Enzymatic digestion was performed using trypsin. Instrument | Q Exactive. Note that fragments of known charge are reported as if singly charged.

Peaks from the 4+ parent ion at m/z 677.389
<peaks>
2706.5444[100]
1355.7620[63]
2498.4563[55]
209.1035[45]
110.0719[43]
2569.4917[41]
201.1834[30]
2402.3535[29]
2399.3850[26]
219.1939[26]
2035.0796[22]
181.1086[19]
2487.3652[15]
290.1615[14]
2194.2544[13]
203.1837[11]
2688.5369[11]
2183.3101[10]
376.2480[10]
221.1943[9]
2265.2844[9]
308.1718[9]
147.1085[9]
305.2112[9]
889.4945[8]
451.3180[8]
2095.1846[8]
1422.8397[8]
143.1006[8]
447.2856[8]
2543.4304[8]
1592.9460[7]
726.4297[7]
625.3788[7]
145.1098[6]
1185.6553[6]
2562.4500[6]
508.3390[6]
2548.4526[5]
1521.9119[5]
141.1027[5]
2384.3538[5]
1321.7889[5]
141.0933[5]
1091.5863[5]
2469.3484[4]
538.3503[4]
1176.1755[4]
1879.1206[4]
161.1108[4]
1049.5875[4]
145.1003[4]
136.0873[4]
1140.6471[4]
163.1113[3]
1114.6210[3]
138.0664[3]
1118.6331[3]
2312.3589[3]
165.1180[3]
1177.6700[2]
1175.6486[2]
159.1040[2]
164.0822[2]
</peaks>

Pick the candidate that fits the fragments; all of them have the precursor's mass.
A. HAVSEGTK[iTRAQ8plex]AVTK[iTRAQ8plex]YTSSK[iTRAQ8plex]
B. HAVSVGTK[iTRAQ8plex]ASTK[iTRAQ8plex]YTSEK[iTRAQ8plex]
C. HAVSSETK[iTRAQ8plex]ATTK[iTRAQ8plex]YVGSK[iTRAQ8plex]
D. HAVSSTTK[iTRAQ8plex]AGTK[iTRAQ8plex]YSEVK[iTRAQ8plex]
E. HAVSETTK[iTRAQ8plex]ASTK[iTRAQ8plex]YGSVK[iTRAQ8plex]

A; HAVSEGTK[iTRAQ8plex]AVTK[iTRAQ8plex]YTSSK[iTRAQ8plex]. Matched b and y ions per candidate: 18 for A, 7 for B, 8 for C, 7 for D and 8 for E.

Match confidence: almost certain
Matched peaks: 110.0719 -> immonium H, 181.1086 -> a2, 209.1035 -> b2, 290.1615 -> b3-H2O, 305.2112 -> cleaved tag, 308.1718 -> b3, 451.3180 -> y1, 538.3503 -> y2, 625.3788 -> y3, 726.4297 -> y4, 889.4945 -> y5, 1114.6210 -> b8, 1185.6553 -> b9, 1321.7889 -> y6, 1422.8397 -> y7, 1521.9119 -> y8, 1592.9460 -> y9, 2183.3101 -> y12, 2312.3589 -> y13, 2399.3850 -> y14, 2498.4563 -> y15, 2569.4917 -> y16, 2706.5444 -> precursor